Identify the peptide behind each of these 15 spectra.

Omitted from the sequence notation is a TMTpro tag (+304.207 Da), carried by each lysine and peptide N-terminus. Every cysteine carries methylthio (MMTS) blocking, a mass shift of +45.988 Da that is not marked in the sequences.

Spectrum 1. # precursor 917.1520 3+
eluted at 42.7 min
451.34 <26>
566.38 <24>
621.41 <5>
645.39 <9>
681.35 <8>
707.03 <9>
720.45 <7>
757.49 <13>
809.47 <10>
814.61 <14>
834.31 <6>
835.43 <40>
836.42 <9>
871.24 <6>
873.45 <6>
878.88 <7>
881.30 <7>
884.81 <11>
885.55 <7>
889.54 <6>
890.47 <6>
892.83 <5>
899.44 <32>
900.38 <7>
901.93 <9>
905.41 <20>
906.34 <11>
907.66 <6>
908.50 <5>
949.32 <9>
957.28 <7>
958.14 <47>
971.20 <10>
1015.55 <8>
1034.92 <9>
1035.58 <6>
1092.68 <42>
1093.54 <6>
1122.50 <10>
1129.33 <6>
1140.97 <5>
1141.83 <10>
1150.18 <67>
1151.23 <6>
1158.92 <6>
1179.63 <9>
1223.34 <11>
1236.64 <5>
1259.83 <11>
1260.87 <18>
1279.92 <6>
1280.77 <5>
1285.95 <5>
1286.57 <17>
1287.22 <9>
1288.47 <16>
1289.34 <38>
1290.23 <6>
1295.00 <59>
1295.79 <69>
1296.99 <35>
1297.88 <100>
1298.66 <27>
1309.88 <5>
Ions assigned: 451.34 (y1) | 566.38 (y2) | 621.41 (y5 2+) | 681.35 (y3) | 707.03 (y7 2+) | 720.45 (b4) | 757.49 (y8 2+) | 809.47 (y4) | 814.61 (y9 2+) | 835.43 (b5) | 836.42 (b5 isotope) | 878.88 (y10 2+) | 889.54 (b6-NH3) | 958.14 (y12 2+) | 971.20 (b13 2+) | 1015.55 (y13 2+) | 1034.92 (b14 2+) | 1092.68 (b15 2+) | 1122.50 (b8) | 1129.33 (y15 2+) | 1150.18 (b16 2+) | 1179.63 (y16 2+) | 1236.64 (b9)
Ranked matches: {"STNLDASENTGNKQDDK": "99%"}
Calculated monoisotopic mass: 2748.4348 Da; Explained intensity: 38%; Bonds covered: 13 of 16; From protein: Protein ELYS (AHCTF1, Q8WYP5); Precursor neutral mass: 2748.434 Da

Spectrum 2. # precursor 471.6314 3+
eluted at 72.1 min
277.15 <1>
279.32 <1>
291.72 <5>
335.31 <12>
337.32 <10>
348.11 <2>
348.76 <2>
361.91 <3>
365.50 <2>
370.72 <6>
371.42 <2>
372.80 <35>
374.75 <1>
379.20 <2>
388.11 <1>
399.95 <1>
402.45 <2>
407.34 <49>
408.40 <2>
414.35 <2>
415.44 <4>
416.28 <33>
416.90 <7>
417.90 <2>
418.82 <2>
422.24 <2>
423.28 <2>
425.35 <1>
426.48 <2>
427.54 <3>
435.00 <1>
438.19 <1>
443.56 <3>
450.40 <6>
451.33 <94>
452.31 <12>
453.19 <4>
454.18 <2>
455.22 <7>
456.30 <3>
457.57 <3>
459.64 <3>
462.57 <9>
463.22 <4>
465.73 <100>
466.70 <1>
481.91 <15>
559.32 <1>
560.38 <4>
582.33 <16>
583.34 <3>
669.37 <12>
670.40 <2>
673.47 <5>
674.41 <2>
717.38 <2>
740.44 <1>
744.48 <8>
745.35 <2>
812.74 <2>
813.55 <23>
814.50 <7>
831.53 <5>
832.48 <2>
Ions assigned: 291.72 (y2 2+) | 335.31 (y3 2+) | 337.32 (b4 2+) | 370.72 (y4 2+) | 372.80 (b5 2+) | 407.34 (b6-H2O 2+) | 416.28 (b6 2+) | 451.33 (y1) | 452.31 (y1 isotope) | 462.57 (y6 2+) | 465.73 (precursor-H2O 3+) | 481.91 (b7 2+) | 560.38 (b3) | 582.33 (y2) | 583.34 (y2 isotope) | 669.37 (y3) | 670.40 (y3 isotope) | 673.47 (b4) | 674.41 (b4 isotope) | 744.48 (b5) | 745.35 (b5 isotope) | 813.55 (b6-H2O) | 814.50 (b6-H2O isotope) | 831.53 (b6) | 832.48 (b6 isotope)
Ranked matches: {"IAAIASMK": "99%"}
Calculated monoisotopic mass: 1411.8718 Da; Explained intensity: 83%; Bonds covered: 6 of 7; From protein: Protein FAM110B (FAM110B, Q8TC76); Precursor neutral mass: 1411.872 Da

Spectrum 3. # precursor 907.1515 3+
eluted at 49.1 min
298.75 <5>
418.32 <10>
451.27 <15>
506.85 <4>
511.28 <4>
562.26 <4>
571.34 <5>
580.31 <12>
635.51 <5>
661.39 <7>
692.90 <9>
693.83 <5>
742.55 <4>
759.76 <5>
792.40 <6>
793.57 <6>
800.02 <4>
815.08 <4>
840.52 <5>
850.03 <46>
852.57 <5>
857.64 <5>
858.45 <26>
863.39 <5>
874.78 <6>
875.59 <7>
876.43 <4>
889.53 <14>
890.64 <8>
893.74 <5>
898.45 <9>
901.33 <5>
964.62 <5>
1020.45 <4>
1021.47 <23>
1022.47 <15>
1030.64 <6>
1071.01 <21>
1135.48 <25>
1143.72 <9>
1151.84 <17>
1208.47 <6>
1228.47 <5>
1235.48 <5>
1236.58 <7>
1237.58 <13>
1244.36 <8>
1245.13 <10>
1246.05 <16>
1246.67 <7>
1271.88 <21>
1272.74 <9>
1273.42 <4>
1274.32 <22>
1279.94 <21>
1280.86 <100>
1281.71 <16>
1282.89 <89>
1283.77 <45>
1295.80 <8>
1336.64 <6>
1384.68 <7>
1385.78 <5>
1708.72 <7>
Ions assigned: 418.32 (b1) | 451.27 (y1) | 506.85 (y3 2+) | 571.34 (y4 2+) | 580.31 (y2) | 661.39 (b3) | 692.90 (y6 2+) | 742.55 (y7 2+) | 792.40 (b4) | 850.03 (y9 2+) | 889.53 (b5-NH3) | 890.64 (b5-NH3 isotope) | 898.45 (y10-H2O 2+) | 901.33 (precursor-H2O 3+) | 964.62 (y11 2+) | 1021.47 (b6) | 1022.47 (b6 isotope) | 1071.01 (b13 2+) | 1135.48 (b14 2+) | 1151.84 (y14 2+) | 1236.58 (b8) | 1384.68 (y6) | 1385.78 (y6 isotope)
Ranked matches: {"LNEMNDSQVNEEKEK": "99%"}
Calculated monoisotopic mass: 2718.4316 Da; Explained intensity: 34%; Bonds covered: 10 of 14; From protein: Zinc finger FYVE domain-containing protein 9 (ZFYVE9, O95405); Precursor neutral mass: 2718.433 Da

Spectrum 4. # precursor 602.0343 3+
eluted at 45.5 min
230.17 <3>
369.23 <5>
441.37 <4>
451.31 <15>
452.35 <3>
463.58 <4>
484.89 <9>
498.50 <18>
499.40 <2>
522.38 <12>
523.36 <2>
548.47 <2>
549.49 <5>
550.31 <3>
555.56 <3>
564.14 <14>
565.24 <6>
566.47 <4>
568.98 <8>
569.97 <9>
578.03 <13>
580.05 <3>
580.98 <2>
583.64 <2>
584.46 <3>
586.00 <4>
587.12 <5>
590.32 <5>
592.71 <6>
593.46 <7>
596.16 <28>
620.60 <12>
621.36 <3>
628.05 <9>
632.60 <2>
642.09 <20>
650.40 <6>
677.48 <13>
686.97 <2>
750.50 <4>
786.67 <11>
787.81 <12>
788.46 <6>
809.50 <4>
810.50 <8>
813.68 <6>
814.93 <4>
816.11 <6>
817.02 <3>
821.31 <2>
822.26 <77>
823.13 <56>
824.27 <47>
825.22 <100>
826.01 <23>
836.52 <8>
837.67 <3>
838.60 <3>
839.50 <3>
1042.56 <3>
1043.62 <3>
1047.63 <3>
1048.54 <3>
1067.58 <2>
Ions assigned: 451.31 (y1) | 452.35 (y1 isotope) | 484.89 (b4 2+) | 522.38 (y2) | 523.36 (y2 isotope) | 578.03 (b5 2+) | 596.16 (precursor-H2O 3+) | 642.09 (b6 2+) | 650.40 (y3) | 677.48 (b7 2+) | 836.52 (y4) | 837.67 (y4 isotope) | 1067.58 (y7)
Ranked matches: {"KGSSWQAK": "99%"}
Calculated monoisotopic mass: 1803.0825 Da; Explained intensity: 20%; Bonds covered: 5 of 7; From protein: Lysine-specific demethylase 5A (KDM5A, P29375); Precursor neutral mass: 1803.081 Da

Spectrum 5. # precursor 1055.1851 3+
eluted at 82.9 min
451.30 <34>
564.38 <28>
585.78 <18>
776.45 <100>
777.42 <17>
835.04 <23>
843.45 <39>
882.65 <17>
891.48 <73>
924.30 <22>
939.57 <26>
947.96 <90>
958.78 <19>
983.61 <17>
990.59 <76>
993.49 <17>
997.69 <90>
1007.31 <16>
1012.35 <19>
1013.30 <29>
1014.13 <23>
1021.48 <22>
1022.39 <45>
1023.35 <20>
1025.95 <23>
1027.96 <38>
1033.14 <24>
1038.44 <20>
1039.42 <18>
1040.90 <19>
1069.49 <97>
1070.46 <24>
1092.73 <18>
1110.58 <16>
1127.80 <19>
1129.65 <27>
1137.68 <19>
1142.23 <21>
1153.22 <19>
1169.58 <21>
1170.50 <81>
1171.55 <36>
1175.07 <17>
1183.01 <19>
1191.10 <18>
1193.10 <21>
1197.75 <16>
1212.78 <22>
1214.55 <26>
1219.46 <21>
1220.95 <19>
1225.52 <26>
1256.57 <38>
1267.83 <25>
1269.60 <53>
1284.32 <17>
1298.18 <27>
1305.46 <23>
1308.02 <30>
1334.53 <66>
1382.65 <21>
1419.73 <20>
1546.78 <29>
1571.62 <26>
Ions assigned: 451.30 (y1) | 585.78 (y7 2+) | 835.04 (b12 2+) | 891.48 (b13 2+) | 947.96 (b14 2+) | 997.69 (b15 2+) | 1069.49 (y6) | 1070.46 (y6 isotope) | 1170.50 (y7) | 1171.55 (y7 isotope) | 1214.55 (b8) | 1269.60 (y8) | 1382.65 (y9) | 1571.62 (b11)
Ranked matches: {"ESSFEESNIEDPLIVTPDCQEK": "90%"}
Calculated monoisotopic mass: 3162.5234 Da; Explained intensity: 35%; Bonds covered: 8 of 21; From protein: Serine/threonine-protein kinase greatwall (MASTL, Q96GX5); Precursor neutral mass: 3162.533 Da

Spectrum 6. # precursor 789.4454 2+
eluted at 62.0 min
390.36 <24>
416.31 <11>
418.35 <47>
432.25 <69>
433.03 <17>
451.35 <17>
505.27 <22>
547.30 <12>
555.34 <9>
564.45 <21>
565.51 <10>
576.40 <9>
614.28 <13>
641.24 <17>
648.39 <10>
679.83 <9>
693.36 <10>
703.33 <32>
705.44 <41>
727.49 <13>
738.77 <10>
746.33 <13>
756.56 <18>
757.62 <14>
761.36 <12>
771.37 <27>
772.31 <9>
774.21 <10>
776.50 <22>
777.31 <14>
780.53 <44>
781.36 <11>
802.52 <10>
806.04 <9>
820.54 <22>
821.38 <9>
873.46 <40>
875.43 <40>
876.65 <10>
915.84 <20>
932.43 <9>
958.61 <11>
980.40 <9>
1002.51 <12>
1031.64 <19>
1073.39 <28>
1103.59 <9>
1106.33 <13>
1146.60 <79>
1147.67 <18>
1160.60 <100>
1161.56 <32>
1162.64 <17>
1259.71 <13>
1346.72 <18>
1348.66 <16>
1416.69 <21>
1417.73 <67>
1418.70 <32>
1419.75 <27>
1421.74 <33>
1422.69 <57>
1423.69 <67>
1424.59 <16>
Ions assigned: 390.36 (a1) | 418.35 (b1) | 432.25 (y4) | 505.27 (b2) | 547.30 (y5) | 576.40 (b3) | 703.33 (y7) | 705.44 (b4) | 776.50 (b5) | 777.31 (b5 isotope) | 780.53 (precursor-H2O 2+) | 802.52 (y8) | 873.46 (y9) | 875.43 (b6) | 932.43 (b7) | 1002.51 (y10) | 1031.64 (b8) | 1073.39 (y11) | 1146.60 (b9) | 1147.67 (b9 isotope) | 1160.60 (y12) | 1161.56 (y12 isotope) | 1259.71 (b10) | 1346.72 (b11)
Ranked matches: {"ISAEAVGVDISGR": "99%"}
Calculated monoisotopic mass: 1576.8745 Da; Explained intensity: 50%; Bonds covered: 11 of 12; From protein: Centrosomal protein of 44 kDa (CEP44, Q9C0F1); Precursor neutral mass: 1576.876 Da

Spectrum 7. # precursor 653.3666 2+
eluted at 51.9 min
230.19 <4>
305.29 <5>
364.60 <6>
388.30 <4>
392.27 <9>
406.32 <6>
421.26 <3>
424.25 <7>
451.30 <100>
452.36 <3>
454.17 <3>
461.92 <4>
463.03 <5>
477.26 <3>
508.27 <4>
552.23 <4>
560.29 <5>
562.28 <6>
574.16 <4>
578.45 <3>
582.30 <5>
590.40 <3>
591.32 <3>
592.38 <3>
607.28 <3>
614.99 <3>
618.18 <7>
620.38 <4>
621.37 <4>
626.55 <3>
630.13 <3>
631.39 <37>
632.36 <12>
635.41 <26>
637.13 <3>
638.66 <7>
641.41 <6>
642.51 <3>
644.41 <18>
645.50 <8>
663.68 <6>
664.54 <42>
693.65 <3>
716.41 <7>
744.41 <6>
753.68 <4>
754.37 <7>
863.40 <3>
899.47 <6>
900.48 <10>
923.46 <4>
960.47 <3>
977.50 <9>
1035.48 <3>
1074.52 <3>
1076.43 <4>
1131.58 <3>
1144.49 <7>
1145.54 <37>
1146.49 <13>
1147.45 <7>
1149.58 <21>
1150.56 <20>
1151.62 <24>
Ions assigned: 406.32 (b1) | 562.28 (b3) | 590.40 (y5) | 644.41 (precursor-H2O 2+) | 716.41 (b5) | 744.41 (y7) | 863.40 (b6) | 900.48 (y9) | 960.47 (b7-NH3) | 977.50 (b7) | 1074.52 (b8) | 1131.58 (b9)
Ranked matches: {"TGVGPFNPGR": "90%"}
Calculated monoisotopic mass: 1304.7162 Da; Explained intensity: 13%; Bonds covered: 7 of 9; From protein: Zinc finger MYM-type protein 2 (ZMYM2, Q9UBW7); Precursor neutral mass: 1304.719 Da

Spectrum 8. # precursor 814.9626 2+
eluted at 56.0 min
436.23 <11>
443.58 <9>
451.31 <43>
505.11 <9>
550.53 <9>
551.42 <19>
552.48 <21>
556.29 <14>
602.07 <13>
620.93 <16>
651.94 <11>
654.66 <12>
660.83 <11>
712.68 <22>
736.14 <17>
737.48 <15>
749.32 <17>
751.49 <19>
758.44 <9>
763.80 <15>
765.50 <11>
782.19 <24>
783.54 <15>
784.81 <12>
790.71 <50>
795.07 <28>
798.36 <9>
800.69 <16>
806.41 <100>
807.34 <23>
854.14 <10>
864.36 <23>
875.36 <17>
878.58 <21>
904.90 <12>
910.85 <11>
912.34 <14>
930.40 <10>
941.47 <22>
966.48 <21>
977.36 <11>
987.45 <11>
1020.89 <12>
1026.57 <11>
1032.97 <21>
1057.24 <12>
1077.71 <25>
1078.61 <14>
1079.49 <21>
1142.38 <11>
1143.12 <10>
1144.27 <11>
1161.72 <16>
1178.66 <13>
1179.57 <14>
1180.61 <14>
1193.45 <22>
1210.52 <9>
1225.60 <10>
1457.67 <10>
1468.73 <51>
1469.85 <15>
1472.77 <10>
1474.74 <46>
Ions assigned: 436.23 (b1) | 451.31 (y1) | 551.42 (b2) | 552.48 (y2) | 751.49 (b4) | 765.50 (y4) | 806.41 (precursor-H2O 2+) | 864.36 (b5) | 878.58 (y5) | 1077.71 (b7) | 1161.72 (b8-NH3) | 1178.66 (b8)
Ranked matches: {"MDAELNVTK": "98%"}
Calculated monoisotopic mass: 1627.9100 Da; Explained intensity: 28%; Bonds covered: 6 of 8; From protein: Very large A-kinase anchor protein (CRYBG3, Q68DQ2); Precursor neutral mass: 1627.911 Da

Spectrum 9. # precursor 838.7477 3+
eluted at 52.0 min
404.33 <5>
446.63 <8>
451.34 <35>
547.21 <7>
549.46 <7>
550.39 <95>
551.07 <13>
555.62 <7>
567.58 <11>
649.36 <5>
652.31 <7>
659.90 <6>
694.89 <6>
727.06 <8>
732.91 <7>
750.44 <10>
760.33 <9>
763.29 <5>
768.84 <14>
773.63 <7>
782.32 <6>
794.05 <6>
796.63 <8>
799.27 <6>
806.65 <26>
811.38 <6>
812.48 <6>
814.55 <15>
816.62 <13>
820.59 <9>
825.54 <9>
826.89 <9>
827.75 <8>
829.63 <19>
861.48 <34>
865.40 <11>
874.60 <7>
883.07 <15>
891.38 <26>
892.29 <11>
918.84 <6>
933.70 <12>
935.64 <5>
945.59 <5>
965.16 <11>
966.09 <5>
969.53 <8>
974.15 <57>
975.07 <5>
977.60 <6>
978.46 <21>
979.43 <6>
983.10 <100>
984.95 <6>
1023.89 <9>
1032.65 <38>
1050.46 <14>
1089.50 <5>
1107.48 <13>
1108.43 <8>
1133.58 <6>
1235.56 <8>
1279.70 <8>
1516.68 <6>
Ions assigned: 404.33 (b1) | 768.84 (b11 2+) | 812.48 (b12 2+) | 861.48 (b5) | 883.07 (y16-H2O 2+) | 891.38 (y8) | 892.29 (y8 isotope) | 978.46 (y9) | 979.43 (y9 isotope) | 1089.50 (y10-H2O) | 1107.48 (y10) | 1108.43 (y10 isotope) | 1235.56 (y11) | 1279.70 (b9)
Ranked matches: {"VLSQEPSSFQESPSTNTESR": "90%"}
Calculated monoisotopic mass: 2513.2206 Da; Explained intensity: 20%; Bonds covered: 6 of 19; From protein: Chromodomain-helicase-DNA-binding protein 6 (CHD6, Q8TD26); Precursor neutral mass: 2513.221 Da

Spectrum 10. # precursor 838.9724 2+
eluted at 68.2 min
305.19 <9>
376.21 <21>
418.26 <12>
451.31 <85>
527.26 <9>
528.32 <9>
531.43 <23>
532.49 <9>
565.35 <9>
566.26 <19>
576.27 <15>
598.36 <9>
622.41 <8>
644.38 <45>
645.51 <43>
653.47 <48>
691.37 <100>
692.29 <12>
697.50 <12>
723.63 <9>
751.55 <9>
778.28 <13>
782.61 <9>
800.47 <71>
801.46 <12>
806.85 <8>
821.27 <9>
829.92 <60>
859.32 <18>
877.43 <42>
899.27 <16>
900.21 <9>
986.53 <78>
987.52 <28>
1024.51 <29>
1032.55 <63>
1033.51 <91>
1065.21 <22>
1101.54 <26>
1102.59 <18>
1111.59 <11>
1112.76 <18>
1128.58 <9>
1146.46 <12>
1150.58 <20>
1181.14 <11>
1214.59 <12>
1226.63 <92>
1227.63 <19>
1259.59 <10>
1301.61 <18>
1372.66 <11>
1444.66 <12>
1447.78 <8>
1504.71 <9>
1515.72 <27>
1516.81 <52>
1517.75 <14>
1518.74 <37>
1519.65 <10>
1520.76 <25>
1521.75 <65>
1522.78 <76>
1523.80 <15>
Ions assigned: 376.21 (b1) | 451.31 (y1) | 566.26 (y2) | 576.27 (b3) | 653.47 (y3) | 691.37 (b4) | 692.29 (b4 isotope) | 778.28 (b5) | 800.47 (y4) | 801.46 (y4 isotope) | 829.92 (precursor-H2O 2+) | 877.43 (b6) | 986.53 (y6) | 987.52 (y6 isotope) | 1024.51 (b7) | 1101.54 (y7) | 1102.59 (y7 isotope) | 1111.59 (b8) | 1214.59 (y8) | 1226.63 (b9) | 1227.63 (b9 isotope) | 1301.61 (y9)
Ranked matches: {"ASLDSVFSDK": "99%"}
Calculated monoisotopic mass: 1675.9278 Da; Explained intensity: 48%; Bonds covered: 9 of 9; From protein: Lysine-specific demethylase RSBN1L (RSBN1L, Q6PCB5); Precursor neutral mass: 1675.930 Da

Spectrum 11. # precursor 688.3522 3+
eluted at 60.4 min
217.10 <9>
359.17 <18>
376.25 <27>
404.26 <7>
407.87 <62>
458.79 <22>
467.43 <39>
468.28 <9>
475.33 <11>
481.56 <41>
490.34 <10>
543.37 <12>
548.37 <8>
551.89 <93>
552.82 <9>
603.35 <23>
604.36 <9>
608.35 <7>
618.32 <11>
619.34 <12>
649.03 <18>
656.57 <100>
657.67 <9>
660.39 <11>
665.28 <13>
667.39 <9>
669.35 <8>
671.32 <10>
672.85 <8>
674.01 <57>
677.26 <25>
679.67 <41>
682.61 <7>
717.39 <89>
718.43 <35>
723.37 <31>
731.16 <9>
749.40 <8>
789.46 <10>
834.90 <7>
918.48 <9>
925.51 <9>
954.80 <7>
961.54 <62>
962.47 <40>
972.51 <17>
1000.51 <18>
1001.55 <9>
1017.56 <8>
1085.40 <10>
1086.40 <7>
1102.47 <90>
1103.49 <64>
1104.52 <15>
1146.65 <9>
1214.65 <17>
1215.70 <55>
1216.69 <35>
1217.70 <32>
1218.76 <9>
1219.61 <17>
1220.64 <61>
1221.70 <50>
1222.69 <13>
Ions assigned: 359.17 (y3-NH3 or b4 2+) | 376.25 (y3) | 407.87 (b5 2+) | 475.33 (b2) | 490.34 (y4) | 551.89 (y9 2+) | 603.35 (b3) | 604.36 (b3 isotope) | 618.32 (y5) | 649.03 (b9-H2O 2+) | 674.01 (y11 2+) | 682.61 (precursor-H2O 3+) | 717.39 (b4) | 718.43 (b4 isotope) | 723.37 (b10 2+) | 749.40 (y6) | 961.54 (b6) | 962.47 (b6 isotope) | 1102.47 (y9) | 1103.49 (y9 isotope)
Ranked matches: {"GLQNPFPQQMQNNSR": "99%"}
Calculated monoisotopic mass: 2062.0339 Da; Explained intensity: 48%; Bonds covered: 9 of 14; From protein: Mitotic checkpoint serine/threonine-protein kinase BUB1 beta (BUB1B, O60566); Precursor neutral mass: 2062.035 Da

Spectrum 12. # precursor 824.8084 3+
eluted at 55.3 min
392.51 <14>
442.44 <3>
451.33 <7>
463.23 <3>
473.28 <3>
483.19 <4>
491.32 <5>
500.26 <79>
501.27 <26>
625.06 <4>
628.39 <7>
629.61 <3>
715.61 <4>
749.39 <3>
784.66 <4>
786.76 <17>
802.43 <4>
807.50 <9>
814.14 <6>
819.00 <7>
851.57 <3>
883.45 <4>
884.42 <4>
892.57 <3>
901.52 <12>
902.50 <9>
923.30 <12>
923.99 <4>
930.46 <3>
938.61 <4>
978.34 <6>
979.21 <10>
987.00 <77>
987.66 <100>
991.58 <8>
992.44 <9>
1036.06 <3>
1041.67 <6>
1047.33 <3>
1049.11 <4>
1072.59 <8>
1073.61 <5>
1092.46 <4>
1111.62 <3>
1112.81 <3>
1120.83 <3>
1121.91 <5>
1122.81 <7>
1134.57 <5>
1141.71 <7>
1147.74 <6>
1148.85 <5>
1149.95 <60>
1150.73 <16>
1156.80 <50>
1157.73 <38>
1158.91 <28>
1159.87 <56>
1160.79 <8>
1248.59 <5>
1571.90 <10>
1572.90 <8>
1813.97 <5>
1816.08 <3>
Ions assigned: 451.33 (b6 2+) | 473.28 (b2-H2O) | 483.19 (y4-NH3) | 491.32 (b2) | 500.26 (y4) | 501.27 (y4 isotope) | 625.06 (y8 2+) | 628.39 (b3) | 786.76 (y11 2+) | 802.43 (b5) | 883.45 (b6-H2O) | 901.52 (b6) | 923.30 (y14 2+) | 987.00 (b13 2+) | 991.58 (y15 2+) | 1036.06 (b14 2+) | 1111.62 (b8) | 1134.57 (y7) | 1149.95 (b16 2+) | 1248.59 (y8) | 1571.90 (y11) | 1572.90 (y11 isotope)
Ranked matches: {"SVHSSVPLLNSKDPIDR": "99%"}
Calculated monoisotopic mass: 2471.3993 Da; Explained intensity: 43%; Bonds covered: 10 of 16; From protein: Acetyl-CoA carboxylase 1 (ACACA, Q13085); Precursor neutral mass: 2471.403 Da

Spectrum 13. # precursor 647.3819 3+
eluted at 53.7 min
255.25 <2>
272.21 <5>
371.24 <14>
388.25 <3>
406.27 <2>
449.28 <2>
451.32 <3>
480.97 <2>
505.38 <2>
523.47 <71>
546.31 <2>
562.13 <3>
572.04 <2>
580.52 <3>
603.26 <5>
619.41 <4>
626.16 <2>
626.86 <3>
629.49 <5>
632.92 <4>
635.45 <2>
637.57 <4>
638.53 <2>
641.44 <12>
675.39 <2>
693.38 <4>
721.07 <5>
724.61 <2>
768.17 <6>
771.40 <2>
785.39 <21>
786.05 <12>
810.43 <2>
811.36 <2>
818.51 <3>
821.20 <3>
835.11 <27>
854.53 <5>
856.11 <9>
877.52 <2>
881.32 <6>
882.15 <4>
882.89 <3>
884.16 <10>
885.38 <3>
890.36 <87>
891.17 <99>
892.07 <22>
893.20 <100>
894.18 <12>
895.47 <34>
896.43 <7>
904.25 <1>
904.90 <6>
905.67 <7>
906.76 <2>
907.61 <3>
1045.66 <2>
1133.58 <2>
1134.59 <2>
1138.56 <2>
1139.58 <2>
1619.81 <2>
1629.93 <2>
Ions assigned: 272.21 (y2) | 371.24 (y3) | 406.27 (b1) | 523.47 (y6 2+) | 572.04 (y7-H2O 2+) | 580.52 (b3) | 641.44 (precursor-H2O 3+) | 675.39 (b4-H2O) | 693.38 (b4) | 721.07 (b8 2+) | 724.61 (y10 2+) | 768.17 (y11 2+) | 785.39 (b9 2+) | 835.11 (b10 2+) | 877.52 (b6-H2O) | 895.47 (b6) | 896.43 (b6 isotope) | 1045.66 (y6)
Ranked matches: {"TSSISDLKEVPR": "99%"}
Calculated monoisotopic mass: 1939.1235 Da; Explained intensity: 33%; Bonds covered: 8 of 11; From protein: ALK tyrosine kinase receptor (ALK, Q9UM73); Precursor neutral mass: 1939.124 Da

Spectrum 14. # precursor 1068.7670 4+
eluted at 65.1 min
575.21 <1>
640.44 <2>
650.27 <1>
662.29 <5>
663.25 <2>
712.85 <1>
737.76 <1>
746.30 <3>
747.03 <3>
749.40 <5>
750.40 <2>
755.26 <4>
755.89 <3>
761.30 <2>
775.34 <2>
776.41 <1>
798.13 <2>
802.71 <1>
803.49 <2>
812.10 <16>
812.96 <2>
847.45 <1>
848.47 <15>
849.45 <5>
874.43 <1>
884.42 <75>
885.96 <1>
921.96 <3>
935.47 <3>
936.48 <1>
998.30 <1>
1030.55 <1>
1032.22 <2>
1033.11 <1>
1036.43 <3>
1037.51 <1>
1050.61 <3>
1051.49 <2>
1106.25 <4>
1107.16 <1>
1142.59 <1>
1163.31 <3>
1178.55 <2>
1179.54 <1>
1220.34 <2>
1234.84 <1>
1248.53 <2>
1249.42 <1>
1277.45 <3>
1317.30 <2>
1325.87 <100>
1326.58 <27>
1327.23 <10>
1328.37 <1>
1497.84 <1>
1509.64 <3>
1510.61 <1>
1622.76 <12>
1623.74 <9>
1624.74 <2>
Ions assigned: 749.40 (b4) | 750.40 (b4 isotope) | 812.10 (b12 2+) | 848.47 (b5) | 849.45 (b5 isotope) | 884.42 (y22 3+) | 1106.25 (y17 2+) | 1163.31 (y18 2+) | 1220.34 (y19 2+) | 1325.87 (y22 2+) | 1509.64 (b11) | 1510.61 (b11 isotope) | 1622.76 (b12) | 1623.74 (b12 isotope)
Ranked matches: {"TDEVVSDQTDDIPGGNNPSTTEATVDLEDEKERS": "90%"}
Calculated monoisotopic mass: 4271.0334 Da; Explained intensity: 68%; Bonds covered: 7 of 33; From protein: Zinc finger protein 280D (ZNF280D, Q6N043); Precursor neutral mass: 4271.039 Da

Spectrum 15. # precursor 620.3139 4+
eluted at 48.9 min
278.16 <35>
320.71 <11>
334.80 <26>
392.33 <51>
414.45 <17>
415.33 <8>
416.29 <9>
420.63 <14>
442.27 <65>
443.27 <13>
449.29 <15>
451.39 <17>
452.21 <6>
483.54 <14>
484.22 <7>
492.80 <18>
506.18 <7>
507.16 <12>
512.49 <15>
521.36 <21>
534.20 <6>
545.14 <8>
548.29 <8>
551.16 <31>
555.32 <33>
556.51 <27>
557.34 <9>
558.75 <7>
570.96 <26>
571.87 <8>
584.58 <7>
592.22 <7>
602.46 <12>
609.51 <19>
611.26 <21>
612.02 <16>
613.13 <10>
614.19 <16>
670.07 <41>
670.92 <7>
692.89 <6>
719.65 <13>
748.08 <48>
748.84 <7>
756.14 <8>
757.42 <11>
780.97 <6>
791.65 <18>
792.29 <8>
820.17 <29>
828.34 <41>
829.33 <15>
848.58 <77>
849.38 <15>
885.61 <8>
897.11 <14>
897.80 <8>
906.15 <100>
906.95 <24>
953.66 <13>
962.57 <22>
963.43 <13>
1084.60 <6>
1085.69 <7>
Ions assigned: 278.16 (b2 2+) | 334.80 (b3 2+) | 392.33 (b4 2+) | 416.29 (y4) | 420.63 (b5 2+) | 442.27 (b1) | 443.27 (b1 isotope) | 449.29 (b6 2+) | 492.80 (b7 2+) | 521.36 (b8 2+) | 545.14 (y5) | 551.16 (b13 3+) | 555.32 (b2) | 570.96 (b9 2+) | 602.46 (b15 3+) | 670.07 (y12 2+) | 692.89 (b11 2+) | 719.65 (y13 2+) | 748.08 (y14 2+) | 757.42 (b12 2+) | 791.65 (y15 2+) | 820.17 (y16 2+) | 828.34 (y8) | 829.33 (y8 isotope) | 848.58 (y17 2+) | 906.15 (y18 2+) | 962.57 (y19 2+)
Ranked matches: {"HILDGGSGVIMEHPGEESPGR": "99%"}
Calculated monoisotopic mass: 2477.2294 Da; Explained intensity: 66%; Bonds covered: 15 of 20; From protein: Protein FAM171B (FAM171B, Q6P995); Precursor neutral mass: 2477.226 Da

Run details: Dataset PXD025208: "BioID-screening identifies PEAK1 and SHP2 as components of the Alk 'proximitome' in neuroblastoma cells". organism=Homo sapiens. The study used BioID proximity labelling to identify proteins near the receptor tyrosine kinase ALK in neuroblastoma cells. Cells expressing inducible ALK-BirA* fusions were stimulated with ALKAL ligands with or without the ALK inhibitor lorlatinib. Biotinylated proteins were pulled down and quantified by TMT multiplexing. The sample: strain: neuroblastoma cell line expressing inducible ALK-BirA*; material: cells; extract: streptavidin pull-down of biotinylated proteins. The sample was digested using trypsin. Recorded with CID fragmentation (instrument: Orbitrap Fusion Lumos). Low-resolution MS/MS; allow 0.5 m/z on fragment masses.